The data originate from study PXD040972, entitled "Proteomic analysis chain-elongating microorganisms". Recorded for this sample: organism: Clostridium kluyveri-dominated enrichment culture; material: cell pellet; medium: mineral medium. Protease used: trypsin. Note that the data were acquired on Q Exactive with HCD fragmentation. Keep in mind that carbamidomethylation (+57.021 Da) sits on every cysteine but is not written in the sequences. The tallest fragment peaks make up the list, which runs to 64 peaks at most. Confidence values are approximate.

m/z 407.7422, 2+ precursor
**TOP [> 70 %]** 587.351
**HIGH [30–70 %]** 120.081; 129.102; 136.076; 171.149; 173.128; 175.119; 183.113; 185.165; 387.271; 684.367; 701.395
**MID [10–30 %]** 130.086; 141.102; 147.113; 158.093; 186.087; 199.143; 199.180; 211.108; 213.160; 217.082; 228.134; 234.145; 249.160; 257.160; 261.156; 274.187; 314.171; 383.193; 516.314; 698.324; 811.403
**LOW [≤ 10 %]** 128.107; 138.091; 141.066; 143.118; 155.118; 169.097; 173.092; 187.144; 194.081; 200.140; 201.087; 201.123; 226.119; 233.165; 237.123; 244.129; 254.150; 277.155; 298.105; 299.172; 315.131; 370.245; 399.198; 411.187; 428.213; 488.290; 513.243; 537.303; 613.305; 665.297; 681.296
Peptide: LNAELVR (99%)
Precursor mass error: -1.2 ppm
Precursor neutral mass: 813.470 Da
Residues the ladder does not order: none
Fragment annotation: 158.093 (y1-NH3+) | 173.092 (internal AE-CO) | 175.119 (y1+) | 185.165 (internal LV-CO) | 186.087 (internal NA) | 200.140 (a2+) | 201.087 (internal AE) | 211.108 (b2-NH3+) | 213.160 (internal LV) | 228.134 (b2+) | 257.160 (y2-NH3+) | 274.187 (y2+) | 299.172 (b3+) | 314.171 (internal AEL) | 315.131 (internal NAE) | 370.245 (y3-NH3+) | 387.271 (y3+) | 411.187 (b4-NH3+) | 428.213 (b4+) | 516.314 (y4+) | 587.351 (y5+) | 684.367 (y6-NH3+) | 701.395 (y6+)